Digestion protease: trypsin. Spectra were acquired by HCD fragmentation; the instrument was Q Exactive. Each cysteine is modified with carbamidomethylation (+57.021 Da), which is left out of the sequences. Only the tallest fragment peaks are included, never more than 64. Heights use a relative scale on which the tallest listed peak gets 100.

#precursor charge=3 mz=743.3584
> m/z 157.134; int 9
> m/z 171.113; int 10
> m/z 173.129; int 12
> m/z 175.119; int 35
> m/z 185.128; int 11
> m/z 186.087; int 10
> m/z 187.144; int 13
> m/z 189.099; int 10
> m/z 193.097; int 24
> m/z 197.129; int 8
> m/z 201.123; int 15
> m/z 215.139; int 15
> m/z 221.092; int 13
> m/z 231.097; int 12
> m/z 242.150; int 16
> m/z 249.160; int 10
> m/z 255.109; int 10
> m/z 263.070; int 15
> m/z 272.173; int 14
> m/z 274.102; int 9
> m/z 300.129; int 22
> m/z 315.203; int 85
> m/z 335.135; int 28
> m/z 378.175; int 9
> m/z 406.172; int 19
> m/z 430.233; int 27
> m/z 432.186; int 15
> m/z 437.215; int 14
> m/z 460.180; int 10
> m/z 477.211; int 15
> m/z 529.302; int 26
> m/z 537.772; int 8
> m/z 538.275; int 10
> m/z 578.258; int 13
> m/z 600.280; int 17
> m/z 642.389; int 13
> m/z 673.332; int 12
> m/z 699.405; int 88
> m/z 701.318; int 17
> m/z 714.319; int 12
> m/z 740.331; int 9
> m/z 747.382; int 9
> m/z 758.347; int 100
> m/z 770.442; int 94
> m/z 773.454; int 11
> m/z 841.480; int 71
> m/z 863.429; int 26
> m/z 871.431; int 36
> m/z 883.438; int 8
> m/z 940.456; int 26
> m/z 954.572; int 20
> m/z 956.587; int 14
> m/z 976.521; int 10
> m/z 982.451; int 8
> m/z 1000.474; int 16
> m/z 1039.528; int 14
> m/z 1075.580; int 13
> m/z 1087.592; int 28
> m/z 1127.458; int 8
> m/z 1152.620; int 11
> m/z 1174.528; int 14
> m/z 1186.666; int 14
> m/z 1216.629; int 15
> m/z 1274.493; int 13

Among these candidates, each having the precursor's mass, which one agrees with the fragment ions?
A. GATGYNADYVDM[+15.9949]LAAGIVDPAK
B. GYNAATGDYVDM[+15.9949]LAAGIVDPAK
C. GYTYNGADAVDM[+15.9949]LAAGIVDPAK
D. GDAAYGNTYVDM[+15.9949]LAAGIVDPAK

GYNAATGDYVDM[+15.9949]LAAGIVDPAK (B). b and y ions matched to peaks: 11 for A, 16 for B, 12 for C and 11 for D.

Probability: 0.99
Interpreted peaks:
- int. LA-CO, 157.134
- int. GI, 171.113
- int. LA, 185.128
- int. NA, 186.087
- a2, 193.097
- y2-NH3, 201.123
- b2, 221.092
- int. AGI, 242.150
- int. DM[+15.9949], 263.070
- int. TGD, 274.102
- y3, 315.203
- b3, 335.135
- a4, 378.175
- b4, 406.172
- y4, 430.233
- b5-NH3, 460.180
- b5, 477.211
- y5, 529.302
- b6, 578.258
- y6, 642.389
- y7, 699.405
- y8, 770.442
- y9, 841.480
- y10, 954.572
- b11, 1127.458
- y12, 1216.629
- b12, 1274.493